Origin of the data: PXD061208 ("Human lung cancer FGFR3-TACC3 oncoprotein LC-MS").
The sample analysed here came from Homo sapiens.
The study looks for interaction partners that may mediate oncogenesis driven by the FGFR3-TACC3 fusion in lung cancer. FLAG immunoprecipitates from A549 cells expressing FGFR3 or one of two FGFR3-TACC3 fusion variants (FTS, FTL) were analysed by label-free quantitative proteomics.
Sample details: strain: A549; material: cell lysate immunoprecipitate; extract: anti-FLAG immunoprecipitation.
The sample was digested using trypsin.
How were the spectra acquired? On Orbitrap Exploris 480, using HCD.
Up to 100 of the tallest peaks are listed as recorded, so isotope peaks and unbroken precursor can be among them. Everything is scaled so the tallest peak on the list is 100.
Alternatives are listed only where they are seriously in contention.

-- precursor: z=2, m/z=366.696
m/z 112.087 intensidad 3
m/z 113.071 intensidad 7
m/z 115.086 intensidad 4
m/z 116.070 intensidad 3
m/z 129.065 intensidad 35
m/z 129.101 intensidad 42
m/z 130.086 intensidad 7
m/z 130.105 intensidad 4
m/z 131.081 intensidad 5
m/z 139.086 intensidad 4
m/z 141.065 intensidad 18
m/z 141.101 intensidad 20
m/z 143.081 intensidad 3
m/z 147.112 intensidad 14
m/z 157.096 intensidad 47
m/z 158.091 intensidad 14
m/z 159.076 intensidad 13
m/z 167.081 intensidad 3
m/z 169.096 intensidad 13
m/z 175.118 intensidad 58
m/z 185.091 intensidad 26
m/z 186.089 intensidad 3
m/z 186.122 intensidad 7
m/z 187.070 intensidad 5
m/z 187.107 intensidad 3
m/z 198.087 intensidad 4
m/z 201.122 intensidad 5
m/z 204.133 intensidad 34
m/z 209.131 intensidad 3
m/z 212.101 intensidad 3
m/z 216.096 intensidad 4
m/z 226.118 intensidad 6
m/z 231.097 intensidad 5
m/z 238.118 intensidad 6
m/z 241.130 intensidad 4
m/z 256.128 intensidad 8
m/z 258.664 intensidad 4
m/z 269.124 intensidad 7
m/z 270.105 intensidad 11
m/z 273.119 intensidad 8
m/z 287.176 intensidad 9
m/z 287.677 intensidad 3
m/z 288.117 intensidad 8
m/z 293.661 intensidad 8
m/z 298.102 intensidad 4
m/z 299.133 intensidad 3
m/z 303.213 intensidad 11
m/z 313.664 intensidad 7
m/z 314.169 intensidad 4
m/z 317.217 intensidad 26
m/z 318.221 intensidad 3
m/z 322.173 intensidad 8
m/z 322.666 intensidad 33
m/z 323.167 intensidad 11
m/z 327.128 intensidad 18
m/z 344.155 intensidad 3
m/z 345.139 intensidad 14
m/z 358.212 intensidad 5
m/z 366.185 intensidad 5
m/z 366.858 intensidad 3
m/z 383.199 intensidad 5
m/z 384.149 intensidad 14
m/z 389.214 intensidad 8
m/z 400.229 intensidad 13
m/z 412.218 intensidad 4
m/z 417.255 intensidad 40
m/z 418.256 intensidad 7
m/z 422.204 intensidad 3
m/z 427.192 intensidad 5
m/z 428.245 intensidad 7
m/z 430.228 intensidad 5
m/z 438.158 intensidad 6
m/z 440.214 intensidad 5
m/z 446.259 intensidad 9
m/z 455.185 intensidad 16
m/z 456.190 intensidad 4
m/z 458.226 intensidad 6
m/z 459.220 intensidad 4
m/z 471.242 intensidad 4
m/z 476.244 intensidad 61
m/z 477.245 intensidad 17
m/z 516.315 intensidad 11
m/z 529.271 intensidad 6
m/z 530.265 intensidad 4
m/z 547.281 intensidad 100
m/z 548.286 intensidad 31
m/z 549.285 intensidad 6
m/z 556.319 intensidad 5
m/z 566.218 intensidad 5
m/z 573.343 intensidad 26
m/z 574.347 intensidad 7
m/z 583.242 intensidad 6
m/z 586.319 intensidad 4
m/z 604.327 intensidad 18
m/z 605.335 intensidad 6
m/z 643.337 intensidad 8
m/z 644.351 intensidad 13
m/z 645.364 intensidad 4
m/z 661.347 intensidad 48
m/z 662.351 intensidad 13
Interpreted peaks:
147.112: y1 +K
204.133: y2 +G
317.217: y3 +I
446.259: y4 +E
604.327: y6 +GT
661.347: y7 +G
129.065: b2 +AG
186.089: b3 +G
129.101: y1-H2O
130.086: y1-NH3
186.122: y2-H2O
187.107: y2-NH3
428.245: y4-H2O
586.319: y6-H2O
293.661: y6-H2O^2
643.337: y7-H2O
322.173: y7-H2O^2
322.666: y7-NH3^2
269.124: b4-H2O
158.091: a3
198.087: int. GGT-H2O
216.096: int. GGT
270.105: int. GTE-H2O
288.117: int. GTE
345.139: int. GGTE
130.105: y1-H2O 13C
318.221: y3 13C
323.167: y7-NH3^2 13C
605.335: y6 13C
662.351: y7 13C
Putative peptide: AGGTEIGK (0.99)
Molecular formula: C30H53N9O12
Explained intensity: 34%
Stretches of unproven order: none
Another precursor seems to contribute: SPASVDR [z=2] - y1 175.118, b2 185.091, b3 256.128, y3 389.214, y4 476.244, y5 547.281